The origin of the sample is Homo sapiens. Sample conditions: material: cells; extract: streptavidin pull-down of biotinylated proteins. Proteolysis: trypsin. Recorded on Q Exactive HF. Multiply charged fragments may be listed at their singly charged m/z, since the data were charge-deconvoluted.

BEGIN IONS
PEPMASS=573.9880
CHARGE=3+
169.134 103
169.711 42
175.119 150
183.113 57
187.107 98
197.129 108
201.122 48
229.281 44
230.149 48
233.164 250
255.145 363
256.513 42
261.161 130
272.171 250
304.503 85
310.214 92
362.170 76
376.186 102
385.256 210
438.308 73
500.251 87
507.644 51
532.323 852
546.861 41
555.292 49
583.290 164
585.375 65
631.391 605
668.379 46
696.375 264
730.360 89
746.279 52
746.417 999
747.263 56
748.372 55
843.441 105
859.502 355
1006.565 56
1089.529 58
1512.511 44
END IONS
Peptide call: EM(ox)KPVIFLDVFLPR (confidence 99%)
Modified residues: oxidation on M2 | Formula: C82H130N18O20S | Intensity explained: 82% | Backbone bonds with an ion: 8 of 13 | Taxon: Homo sapiens | Observed mass: 1718.942 Da | Residues whose order the peaks leave open: E1-I6
Matched peaks: y6 746.42, y4 532.32, y5 631.39, y2-NH3 255.15, y7 859.50, b6-H2O 696.38, internal IF-CO 233.16, y2 272.17, y3 385.26, b5-H2O 583.29, y1 175.12, internal IF 261.16, internal PV 197.13, b7-H2O 843.44, internal PV-CO 169.13, internal FLD 376.19, internal PVI 310.21, internal DVF 362.17, internal KPVI 438.31, y8 1006.57